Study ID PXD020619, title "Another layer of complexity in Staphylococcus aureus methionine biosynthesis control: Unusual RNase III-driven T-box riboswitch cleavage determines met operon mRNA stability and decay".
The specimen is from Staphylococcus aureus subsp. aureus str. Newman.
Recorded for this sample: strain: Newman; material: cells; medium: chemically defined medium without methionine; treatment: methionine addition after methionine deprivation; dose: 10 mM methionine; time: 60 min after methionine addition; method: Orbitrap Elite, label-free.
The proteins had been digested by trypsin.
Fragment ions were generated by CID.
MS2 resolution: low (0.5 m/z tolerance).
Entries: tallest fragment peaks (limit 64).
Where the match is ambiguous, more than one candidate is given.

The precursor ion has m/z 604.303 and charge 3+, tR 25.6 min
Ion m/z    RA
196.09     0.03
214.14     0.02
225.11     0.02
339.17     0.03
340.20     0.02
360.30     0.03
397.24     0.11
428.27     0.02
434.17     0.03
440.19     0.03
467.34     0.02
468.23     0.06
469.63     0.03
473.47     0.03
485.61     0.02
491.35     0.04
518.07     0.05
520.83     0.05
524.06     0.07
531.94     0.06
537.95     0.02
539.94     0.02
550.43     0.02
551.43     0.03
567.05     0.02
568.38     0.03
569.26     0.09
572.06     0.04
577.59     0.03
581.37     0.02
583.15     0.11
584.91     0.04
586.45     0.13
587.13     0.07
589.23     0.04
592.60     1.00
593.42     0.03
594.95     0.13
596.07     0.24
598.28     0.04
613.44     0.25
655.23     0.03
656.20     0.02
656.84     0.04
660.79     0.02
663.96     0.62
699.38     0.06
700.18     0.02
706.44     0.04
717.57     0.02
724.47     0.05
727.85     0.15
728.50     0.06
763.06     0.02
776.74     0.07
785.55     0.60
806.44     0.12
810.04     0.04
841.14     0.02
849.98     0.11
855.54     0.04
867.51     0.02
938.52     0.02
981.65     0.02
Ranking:
#1 QIDGATGQNAMNHIK(+57.02)R [uncertain]
#2 QIDGATGQNAMNH(+57.02)IKR [outside chance]
The fragments leave the site open.
Measured neutral mass: 1809.887 Da
Fragment ions (first sequence): y2 = 360.30 | y3 = 473.47 | y5 = 724.47 | y6 = 855.54 | y8^2 = 520.83 | y9^2 = 584.91 | y10^2 = 613.44 | y11^2 = 663.96 | y12^2 = 699.38 | y13^2 = 727.85 | y14^2 = 785.55 | b6 = 586.45 | y5-H2O = 706.44 | b3-H2O = 339.17 | b4-NH3 = 397.24 | b5-NH3 = 468.23 | b6-H2O = 568.38 | b6-NH3 = 569.26 | b12-H2O^2 or y4-H2O = 592.60